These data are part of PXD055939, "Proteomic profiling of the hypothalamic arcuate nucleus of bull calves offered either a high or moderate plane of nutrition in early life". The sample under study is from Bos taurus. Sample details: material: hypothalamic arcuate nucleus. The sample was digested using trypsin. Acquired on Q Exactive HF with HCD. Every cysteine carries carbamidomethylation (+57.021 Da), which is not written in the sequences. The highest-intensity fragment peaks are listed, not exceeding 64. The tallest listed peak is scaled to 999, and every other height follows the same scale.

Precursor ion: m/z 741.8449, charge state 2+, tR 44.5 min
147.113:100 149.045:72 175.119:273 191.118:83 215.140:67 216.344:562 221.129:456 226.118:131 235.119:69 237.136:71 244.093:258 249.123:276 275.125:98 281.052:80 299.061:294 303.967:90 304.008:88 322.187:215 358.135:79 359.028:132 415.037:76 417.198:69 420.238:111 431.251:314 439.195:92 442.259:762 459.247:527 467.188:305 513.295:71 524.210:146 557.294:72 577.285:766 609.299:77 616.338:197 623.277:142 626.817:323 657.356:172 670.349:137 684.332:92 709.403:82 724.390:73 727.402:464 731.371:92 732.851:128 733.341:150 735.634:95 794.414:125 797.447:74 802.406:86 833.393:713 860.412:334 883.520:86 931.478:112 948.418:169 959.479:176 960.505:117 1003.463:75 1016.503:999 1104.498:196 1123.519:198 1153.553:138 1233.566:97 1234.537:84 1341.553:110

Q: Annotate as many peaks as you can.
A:
* 175.119 = y1
* 439.195 = a4
* 467.188 = b4
* 524.210 = b5
* 577.285 = y10++
* 616.338 = y5
* 623.277 = b6
* 626.817 = y11++
* 684.332 = y12++
* 731.371 = y6
* 860.412 = y7
* 959.479 = y8
* 1016.503 = y9
* 1153.553 = y10

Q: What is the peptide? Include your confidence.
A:
- DDVHGVEDELAQR, probability 0.99

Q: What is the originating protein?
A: Adducin 3 (ADD3, A0A3Q1NDE1), residues 633 to 645.

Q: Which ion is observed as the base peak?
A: The ion at m/z 1016.503 is y9, corresponding to the last 9 residues (GVEDELAQR), charge 1+.